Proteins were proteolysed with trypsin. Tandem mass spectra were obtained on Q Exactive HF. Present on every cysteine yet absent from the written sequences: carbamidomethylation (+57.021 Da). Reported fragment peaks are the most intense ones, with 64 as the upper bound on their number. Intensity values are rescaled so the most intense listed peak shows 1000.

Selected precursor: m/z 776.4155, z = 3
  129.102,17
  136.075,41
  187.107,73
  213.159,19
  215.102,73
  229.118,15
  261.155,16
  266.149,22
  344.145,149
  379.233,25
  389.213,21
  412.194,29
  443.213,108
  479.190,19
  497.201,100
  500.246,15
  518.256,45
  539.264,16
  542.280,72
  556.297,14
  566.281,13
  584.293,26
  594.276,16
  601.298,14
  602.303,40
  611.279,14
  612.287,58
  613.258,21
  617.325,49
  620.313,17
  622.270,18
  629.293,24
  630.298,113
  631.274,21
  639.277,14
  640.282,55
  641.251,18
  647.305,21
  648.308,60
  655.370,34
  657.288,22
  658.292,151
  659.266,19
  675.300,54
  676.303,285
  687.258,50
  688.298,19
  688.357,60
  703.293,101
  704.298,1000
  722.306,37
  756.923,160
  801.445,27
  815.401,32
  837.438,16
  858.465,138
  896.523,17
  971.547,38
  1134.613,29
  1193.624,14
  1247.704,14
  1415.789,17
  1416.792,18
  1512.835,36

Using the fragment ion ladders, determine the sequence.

The precursor at m/z 776.4155, charge 3+, has a neutral mass of 2326.225 Da.

y series read C-terminus first; origin at water plus a proton (19.018):
y2 261.155: +242.137 = possibly E + L/I, or K + N
y3 389.213: +128.058 = Q
y4 518.256: +129.043 = E
y5 617.325: +99.069 = V
y6 688.357: +71.032 = A
y7 801.445: +113.088 = L/I
y8 858.465: +57.020 = G
y9 971.547: +113.082 = L/I
y10 1134.613: +163.066 = Y
y11 1247.704: +113.091 = L/I
y13 1415.789: +168.085 = possibly A + P
y14 1512.835: +97.046 = P
What is left from the last y ion to MH+: 814.40 = a gap of unknown composition

b ions: N-terminus first, starting mass one proton (1.007):
b2 215.102: +214.095 = possibly D + V
b3 344.145: +129.043 = E
b4 443.213: +99.068 = V
b5 542.280: +99.067 = V
b6 655.370: +113.090 = L/I
b7 815.401: +160.031 = C(+57.02)
b 1193.624: +378.223 = a gap of unknown composition

So far the sequence reads <214.095>EVVLCP<168.085>LYLGLAVEQ<242.137>, with masses in place of the unread parts. Read L as L or I.

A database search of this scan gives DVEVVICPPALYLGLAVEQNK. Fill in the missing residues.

DV accounts for the 214.095 gap (calc. 214.095).
PA accounts for the 168.085 gap (calc. 168.090).
NK accounts for the 242.137 gap (calc. 242.138).
The whole peptide comes to 2326.224 Da, against 2326.225 measured.

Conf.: 99%
Annotated peaks: {"129.102": "y(1)-H2O", "136.075": "immonium Y", "187.107": "a(2)", "215.102": "b(2)", "261.155": "y(2)", "266.149": "int PPA", "344.145": "b(3)", "379.233": "int PPAL", "389.213": "y(3)", "443.213": "b(4)", "500.246": "y(4)-H2O", "518.256": "y(4)", "542.280": "b(5)", "617.325": "y(5)", "655.370": "b(6)", "688.357": "y(6)", "756.923": "y(14)^2", "801.445": "y(7)", "815.401": "b(7)", "858.465": "y(8)", "971.547": "y(9)", "1134.613": "y(10)", "1193.624": "b(11)", "1247.704": "y(11)", "1415.789": "y(13)", "1416.792": "y(13)+i", "1512.835": "y(14)"}